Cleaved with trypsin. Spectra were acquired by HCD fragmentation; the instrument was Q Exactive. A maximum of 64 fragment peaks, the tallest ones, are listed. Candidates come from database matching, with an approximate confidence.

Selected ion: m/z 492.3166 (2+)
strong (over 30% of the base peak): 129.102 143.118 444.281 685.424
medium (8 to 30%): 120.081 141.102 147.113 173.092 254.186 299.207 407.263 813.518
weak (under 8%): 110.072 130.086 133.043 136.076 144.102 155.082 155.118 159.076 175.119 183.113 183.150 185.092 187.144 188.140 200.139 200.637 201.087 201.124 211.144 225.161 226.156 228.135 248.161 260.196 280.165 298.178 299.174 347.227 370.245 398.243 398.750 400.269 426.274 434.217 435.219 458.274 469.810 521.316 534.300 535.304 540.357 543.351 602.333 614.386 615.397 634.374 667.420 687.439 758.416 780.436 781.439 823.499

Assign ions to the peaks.
143.118 (a1) | 685.424 (y7) | 129.102 (y1-H2O) | 444.281 (y4) | 813.518 (y8) | 147.113 (y1) | 299.207 (b2) | 407.263 (y8++) | 614.386 (y6) | 130.086 (y1-NH3) | 370.245 (b3) | 200.139 (int KA) | 260.196 (y2) | 280.165 (int PSI-H2O) | 543.351 (y5) | 398.750 (y8-NH3++) | 426.274 (y4-H2O) | 347.227 (y3) | 667.420 (y7-H2O) | 298.178 (int PSI) | 201.124 (int SI) | 185.092 (int PS) | 183.113 (int SI-H2O)

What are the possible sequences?
1. [Carbamidomethyl]-IKAAVPSIK (confidence 0.90)

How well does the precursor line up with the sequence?
The error is +1.1 ppm relative to the theoretical m/z of 492.3160.